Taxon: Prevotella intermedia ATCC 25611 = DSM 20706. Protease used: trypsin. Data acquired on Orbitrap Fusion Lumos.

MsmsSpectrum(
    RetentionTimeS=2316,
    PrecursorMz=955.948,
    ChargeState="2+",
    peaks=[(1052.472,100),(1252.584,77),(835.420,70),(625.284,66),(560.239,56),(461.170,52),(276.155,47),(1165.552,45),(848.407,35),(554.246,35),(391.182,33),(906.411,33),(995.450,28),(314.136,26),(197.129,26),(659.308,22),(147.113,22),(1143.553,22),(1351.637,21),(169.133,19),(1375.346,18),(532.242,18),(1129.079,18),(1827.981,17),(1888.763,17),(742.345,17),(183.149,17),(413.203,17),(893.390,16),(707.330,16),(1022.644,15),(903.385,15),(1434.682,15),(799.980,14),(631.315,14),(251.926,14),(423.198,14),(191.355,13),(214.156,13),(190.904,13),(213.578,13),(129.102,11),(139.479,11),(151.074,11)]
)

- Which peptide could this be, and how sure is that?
  VPTDM[Oxidation]VSIGC[Carbamidomethyl]PIAYDEK
Reliability: confident

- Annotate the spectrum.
  y9 1052.472, y11 1252.584, y7 835.420, y5 625.284, b5 560.239, int PTDM[Oxidation] 461.170, y2 276.155, y10 1165.552, y4 554.246, y3 391.182, y16^2 906.411, y8 995.450, int PTD 314.136, b2 197.129, b6 659.308, y1 147.113, a2 169.133, a5 532.242, b4 413.203, a6 631.315, y1-H2O 129.102

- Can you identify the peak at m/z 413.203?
  That peak, m/z 413.203, is b4: the first 4 residues (VPTD), charge 1+.

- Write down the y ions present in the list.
  y1, y2, y3, y4, y5, y7, y8, y9, y10, y11 and y16.

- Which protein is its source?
  T9SS C-terminal target domain-containing protein (CTM59_08490, A0A2M8TJR0), residues 108 to 124 (other genes whose proteins hold it: 13).

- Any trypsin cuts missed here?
  No missed sites.